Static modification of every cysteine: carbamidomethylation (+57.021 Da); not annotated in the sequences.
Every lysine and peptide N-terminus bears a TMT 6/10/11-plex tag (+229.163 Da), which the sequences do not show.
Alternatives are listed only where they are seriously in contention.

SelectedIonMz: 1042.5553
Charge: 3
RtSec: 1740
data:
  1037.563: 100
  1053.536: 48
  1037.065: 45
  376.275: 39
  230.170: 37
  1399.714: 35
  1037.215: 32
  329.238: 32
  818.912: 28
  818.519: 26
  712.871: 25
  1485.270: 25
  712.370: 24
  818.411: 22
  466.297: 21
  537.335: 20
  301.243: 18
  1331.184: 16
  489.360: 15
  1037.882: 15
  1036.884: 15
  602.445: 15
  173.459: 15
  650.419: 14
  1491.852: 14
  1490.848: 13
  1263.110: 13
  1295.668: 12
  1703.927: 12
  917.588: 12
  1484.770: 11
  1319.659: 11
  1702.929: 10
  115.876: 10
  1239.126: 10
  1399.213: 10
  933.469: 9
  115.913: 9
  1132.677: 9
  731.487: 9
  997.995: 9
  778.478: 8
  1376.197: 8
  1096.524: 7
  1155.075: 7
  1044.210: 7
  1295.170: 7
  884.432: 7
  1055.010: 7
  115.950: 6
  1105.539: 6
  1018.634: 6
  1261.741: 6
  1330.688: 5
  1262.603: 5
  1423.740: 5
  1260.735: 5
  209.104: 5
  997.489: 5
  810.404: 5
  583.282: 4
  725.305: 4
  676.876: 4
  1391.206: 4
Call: VHAIQCDVRDPDMVQNTVSELIK
Posterior probability: 0.99
Other possibilities: -
Modifications: only the fixed ones; Molecular formula: C128[13C]8H227N35[15N]2O42S2; Monoisotopic mass: 3124.6415 Da; Bonds covered: 17 of 22; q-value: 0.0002; Protein: 2,4-dienoyl-CoA reductase [(3E)-enoyl-CoA-producing], mitochondrial (DECR1, Q16698); Taxon: Homo sapiens; Measured neutral mass: 3124.644 Da
Ions assigned: 209.104: internal HA; 230.170: cleaved tag; 301.243: a_1; 329.238: b_1; 376.275: y_1; 466.297: b_2; 489.360: y_2; 537.335: b_3; 602.445: y_3; 650.419: b_4; 712.370: b_10^2+; 712.871: b_10^2+ isotope; 731.487: y_4; 778.478: b_5; 818.411: b_12^2+; 818.519: y_5; 818.912: b_12^2+ isotope; 917.588: y_6; 933.469: b_14^2+; 997.489: b_15^2+; 997.995: b_15^2+ isotope; 1018.634: y_7; 1036.884: parent-17^3+; 1037.065: y_16^2+; 1037.215: parent-17^3+ isotope; 1037.563: y_16^2+ isotope; 1053.536: b_7; 1096.524: b_17-17^2+; 1132.677: y_8; 1260.735: y_9; 1261.741: y_9 isotope; 1262.603: b_20^2+; 1263.110: b_20^2+ isotope; 1295.170: y_20^2+; 1295.668: y_20^2+ isotope; 1330.688: y_21^2+; 1331.184: y_21^2+ isotope; 1399.213: y_22^2+; 1423.740: b_10; 1490.848: y_11; 1491.852: y_11 isotope; 1702.929: y_13; 1703.927: y_13 isotope

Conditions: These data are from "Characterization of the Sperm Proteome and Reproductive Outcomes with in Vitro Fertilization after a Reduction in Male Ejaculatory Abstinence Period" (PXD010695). The origin of the sample is Homo sapiens. Sample conditions: material: sperm from semen; clinical group: normal. Proteolytic enzyme: trypsin. The mass spectrometer used was Orbitrap Fusion, with HCD as the fragmentation method.